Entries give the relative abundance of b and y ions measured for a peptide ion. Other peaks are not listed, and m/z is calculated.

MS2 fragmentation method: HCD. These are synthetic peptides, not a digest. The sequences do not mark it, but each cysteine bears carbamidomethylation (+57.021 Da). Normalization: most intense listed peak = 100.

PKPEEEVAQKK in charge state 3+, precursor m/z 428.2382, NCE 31
147.113 34 y1
226.155 42 b2
237.655 5 y4++
275.208 21 y2
287.190 6 y5++
291.150 5 b5++
323.208 2 b3
351.711 2 y6++
355.671 9 b6++
403.266 8 y3
416.232 3 y7++
452.250 3 b4
474.303 45 y4
480.753 4 y8++
529.280 100 y9++
573.372 22 y5
581.293 7 b5
593.327 23 y10++
702.414 11 y6
710.336 11 b6
831.457 14 y7
960.500 10 y8

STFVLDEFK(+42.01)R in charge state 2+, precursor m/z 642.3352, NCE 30
175.119 7 y1
189.087 9 b2
336.155 26 b3
345.224 4 y2
425.227 2 y6++
435.224 16 b4
474.761 1 y7++
492.293 12 y3
548.308 5 b5
621.336 21 y4
736.362 62 y5
849.446 100 y6
948.515 38 y7
1095.583 18 y8

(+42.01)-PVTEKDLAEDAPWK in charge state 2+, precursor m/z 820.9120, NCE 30
147.113 14 y1
239.139 64 b2
333.192 20 y2
340.187 29 b3
430.245 100 y3
448.740 1 b8++
469.229 8 b4
501.282 71 y4
513.261 1 b9++
570.775 3 b10++
586.801 17 y10++
597.324 1 b5
606.293 1 b11++
616.309 19 y5
651.322 6 y11++
701.846 35 y12++
712.351 27 b6
745.352 16 y6
816.389 29 y7
825.435 14 b7
896.472 6 b8
929.473 21 y8
1025.515 4 b9
1044.500 49 y9
1140.542 22 b10
1172.595 33 y10
1211.579 13 b11
1301.637 21 y11
1402.685 25 y12
1494.711 1 b13
1501.753 7 y13